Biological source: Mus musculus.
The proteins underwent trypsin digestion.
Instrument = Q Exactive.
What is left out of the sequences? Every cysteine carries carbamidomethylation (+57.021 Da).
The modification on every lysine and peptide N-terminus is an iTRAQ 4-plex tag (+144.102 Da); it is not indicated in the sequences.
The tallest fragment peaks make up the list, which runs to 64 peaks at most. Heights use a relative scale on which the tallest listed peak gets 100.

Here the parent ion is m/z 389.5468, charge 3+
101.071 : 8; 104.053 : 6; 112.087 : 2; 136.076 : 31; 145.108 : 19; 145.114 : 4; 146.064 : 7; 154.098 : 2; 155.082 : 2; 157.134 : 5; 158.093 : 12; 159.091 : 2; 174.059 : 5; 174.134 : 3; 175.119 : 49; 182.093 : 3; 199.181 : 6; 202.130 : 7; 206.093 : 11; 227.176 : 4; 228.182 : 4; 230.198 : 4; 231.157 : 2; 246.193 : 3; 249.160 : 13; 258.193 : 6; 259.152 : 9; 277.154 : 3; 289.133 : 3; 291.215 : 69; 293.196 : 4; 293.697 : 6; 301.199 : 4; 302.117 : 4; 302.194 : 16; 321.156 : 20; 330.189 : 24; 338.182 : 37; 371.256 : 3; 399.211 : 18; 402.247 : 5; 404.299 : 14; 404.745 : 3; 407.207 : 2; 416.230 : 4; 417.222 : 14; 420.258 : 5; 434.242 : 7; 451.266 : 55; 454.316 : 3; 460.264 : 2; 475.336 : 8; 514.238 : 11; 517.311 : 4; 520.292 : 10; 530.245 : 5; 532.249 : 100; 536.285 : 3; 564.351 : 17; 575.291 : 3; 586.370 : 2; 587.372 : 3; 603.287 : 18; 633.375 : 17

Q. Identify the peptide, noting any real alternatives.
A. GGASDALLYR (prob. 99%)

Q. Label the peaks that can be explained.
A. b5 (532.249), y3 (451.266), y1 (175.119), y2 (338.182), immonium Y (136.076), b3 (330.189), y2-NH3 (321.156), tag ion (145.108), b4-H2O (399.211), b6 (603.287), y4 (564.351), a3 (302.194), b4 (417.222), LY-CO internal (249.160), y1-NH3 (158.093), b5-H2O (514.238), b2 (259.152), y3-NH3 (434.242), b1 (202.130), LL-CO internal (199.181), LL internal (227.176), a1 (174.134), LY internal (277.154), a6 (575.291), a2 (231.157), immonium R-NH3 (112.087)

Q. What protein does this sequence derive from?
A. Cytochrome c oxidase subunit 7A2, mitochondrial (Cox7a2, P48771), residues 47 to 56.

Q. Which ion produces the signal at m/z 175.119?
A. Peak m/z 175.119 -> y1: the last residue (R), charge 1+.

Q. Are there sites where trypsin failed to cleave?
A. Zero.

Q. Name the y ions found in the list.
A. y1, y2, y3 and y4.